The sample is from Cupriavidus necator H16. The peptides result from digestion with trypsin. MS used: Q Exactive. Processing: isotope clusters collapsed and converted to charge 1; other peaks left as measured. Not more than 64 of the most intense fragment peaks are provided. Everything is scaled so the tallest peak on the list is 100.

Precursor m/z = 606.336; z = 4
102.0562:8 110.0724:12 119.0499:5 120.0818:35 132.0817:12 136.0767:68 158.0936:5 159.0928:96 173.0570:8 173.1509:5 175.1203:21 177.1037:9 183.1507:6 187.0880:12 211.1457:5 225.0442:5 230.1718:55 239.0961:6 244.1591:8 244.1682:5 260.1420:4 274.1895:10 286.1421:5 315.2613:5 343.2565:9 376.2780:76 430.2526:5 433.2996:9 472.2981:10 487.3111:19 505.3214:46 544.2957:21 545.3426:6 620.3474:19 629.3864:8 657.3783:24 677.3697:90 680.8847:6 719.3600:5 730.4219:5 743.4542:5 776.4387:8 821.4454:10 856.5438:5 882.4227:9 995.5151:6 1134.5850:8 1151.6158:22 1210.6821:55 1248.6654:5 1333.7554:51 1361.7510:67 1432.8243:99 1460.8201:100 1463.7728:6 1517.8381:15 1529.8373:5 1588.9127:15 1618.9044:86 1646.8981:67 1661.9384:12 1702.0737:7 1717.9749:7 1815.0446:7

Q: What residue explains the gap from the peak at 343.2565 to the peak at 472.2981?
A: With a residue mass of 129.0426, glutamate (E) matches the gap of 129.0416.

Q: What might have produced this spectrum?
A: [TMT6plex]-LESC[Carbamidomethyl]YIRPIVWVGDEK[TMT6plex]
Assignment confidence: firm

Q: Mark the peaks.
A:
102.0562 imm. E
136.0767 imm. Y
159.0928 imm. W
173.0570 internal GD
183.1507 internal PI-CO
211.1457 internal PI
230.1718 cleaved tag
244.1591 y_2-H2O²⁺
315.2613 a_1
343.2565 b_1
376.2780 y_1
472.2981 b_2
487.3111 y_2-H2O
505.3214 y_2
620.3474 y_3
677.3697 y_4
719.3600 b_4
776.4387 y_5
882.4227 b_5
995.5151 b_6
1134.5850 b_7-NH3
1151.6158 b_7
1248.6654 b_8
1333.7554 a_9
1361.7510 b_9
1432.8243 a_10
1460.8201 b_10
1618.9044 a_11
1646.8981 b_11

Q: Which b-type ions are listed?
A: b1, b2, b4, b5, b6, b7, b8, b9, b10 and b11.

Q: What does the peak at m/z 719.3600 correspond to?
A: The signal at m/z 719.3600 is annotated b_4: the first 4 residues (LESC), charge 1+.

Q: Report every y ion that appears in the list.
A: y1, y2, y3, y4 and y5.